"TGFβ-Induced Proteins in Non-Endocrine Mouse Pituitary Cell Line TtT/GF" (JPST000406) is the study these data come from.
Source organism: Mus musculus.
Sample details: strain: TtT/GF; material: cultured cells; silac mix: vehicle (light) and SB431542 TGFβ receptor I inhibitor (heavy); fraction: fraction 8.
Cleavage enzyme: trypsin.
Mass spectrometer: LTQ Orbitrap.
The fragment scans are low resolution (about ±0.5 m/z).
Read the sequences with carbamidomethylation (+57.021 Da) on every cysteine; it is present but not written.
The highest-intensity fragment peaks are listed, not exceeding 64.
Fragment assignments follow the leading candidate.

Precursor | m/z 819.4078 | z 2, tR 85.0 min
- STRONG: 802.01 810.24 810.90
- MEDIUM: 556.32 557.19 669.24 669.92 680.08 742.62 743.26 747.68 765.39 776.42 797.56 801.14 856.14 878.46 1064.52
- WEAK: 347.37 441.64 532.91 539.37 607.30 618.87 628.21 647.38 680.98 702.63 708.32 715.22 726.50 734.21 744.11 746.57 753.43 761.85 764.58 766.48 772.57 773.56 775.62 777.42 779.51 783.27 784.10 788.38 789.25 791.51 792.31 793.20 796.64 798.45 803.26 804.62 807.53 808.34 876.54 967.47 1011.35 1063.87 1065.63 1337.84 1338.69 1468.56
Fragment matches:
y5 607.30
y6 708.32
y7 765.39
y8 878.46
y9 1064.52
y9++ 532.91
y11++ 618.87
y12++ 669.24
b6-NH3 557.19
b14-NH3 1468.56
b7-NH3 or b14++ 743.26
prec-H2O++ 810.24
y7 isotope 766.48
y9 isotope 1065.63
Possible identities: {"QGDTGDWIGTFLGHK[Label:13C(6)]": "99%"}
Chemical formula: C67[13C]6H106N20O23
Calculated monoisotopic mass: 1636.7941 Da
Error: +4.2 ppm
Explained intensity: 30%
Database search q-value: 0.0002
Protein match: Serine-threonine kinase receptor-associated protein (Strap, Q9Z1Z2)
Residues: 45-59
Organism: Mus musculus
Measured neutral mass: 1636.801 Da